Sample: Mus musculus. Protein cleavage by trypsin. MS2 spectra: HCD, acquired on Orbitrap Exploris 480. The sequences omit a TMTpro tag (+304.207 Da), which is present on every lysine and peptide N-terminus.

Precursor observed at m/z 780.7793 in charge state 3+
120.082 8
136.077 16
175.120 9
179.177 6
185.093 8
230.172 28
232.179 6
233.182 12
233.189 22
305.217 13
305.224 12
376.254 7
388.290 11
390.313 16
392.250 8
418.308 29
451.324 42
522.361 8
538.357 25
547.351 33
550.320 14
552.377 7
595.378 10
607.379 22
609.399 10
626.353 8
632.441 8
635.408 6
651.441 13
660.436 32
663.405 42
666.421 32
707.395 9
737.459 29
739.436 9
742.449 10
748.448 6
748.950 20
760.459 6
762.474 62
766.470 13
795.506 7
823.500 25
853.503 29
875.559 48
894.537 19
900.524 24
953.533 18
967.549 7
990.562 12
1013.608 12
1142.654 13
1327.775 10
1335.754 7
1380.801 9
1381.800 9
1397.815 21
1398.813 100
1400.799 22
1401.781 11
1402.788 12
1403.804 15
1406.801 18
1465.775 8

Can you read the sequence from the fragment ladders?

The precursor ion (m/z 780.7793, charge 3+) has a neutral mass of 2339.316 Da.

From the C-terminus, the y series, with water plus one proton (19.018) as its origin:
y1 451.324: +432.306 = K(+304.21)
y2 538.357: +87.033 = S
y3 651.441: +113.084 = L/I
y4 766.470: +115.029 = D
y5 853.503: +87.033 = S
y6 990.562: +137.059 = H
y(n) 1465.775: +475.213 = a stretch that the mass alone does not identify
From the last y ion to the whole peptide (MH+): 874.55 = a stretch that the mass alone does not identify

The b-ion series, read from the N-terminus, with a start of 1.007 (one proton):
b1 392.250: +391.243 = S with the terminal +304.21
b3 550.320: +158.070 = a gap, perhaps A + S, or G + T
b4 663.405: +113.085 = L/I
b5 762.474: +99.069 = V
b6 875.559: +113.085 = L/I

That gives S<gap 158.070>LVL<gap 475.213>HSDLSK; these steps do not settle the rest. Leu and Ile weigh the same, so both are written L.

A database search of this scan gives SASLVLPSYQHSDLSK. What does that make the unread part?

Gap 158.070 -> AS (158.069)
Gap 475.213 -> PSYQ (475.207)
Total: 2339.298 Da calculated, 2339.316 Da from the precursor.

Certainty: 0.99
Ions assigned: 451.324 (y1), 538.357 (y2), 651.441 (y3), 766.470 (y4), 853.503 (y5), 990.562 (y6), 1465.775 (y10), 392.250 (b1), 550.320 (b3), 663.405 (b4), 762.474 (b5), 875.559 (b6), 635.408 (a4), 136.077 (Imm-Y), 305.217 (tag ion)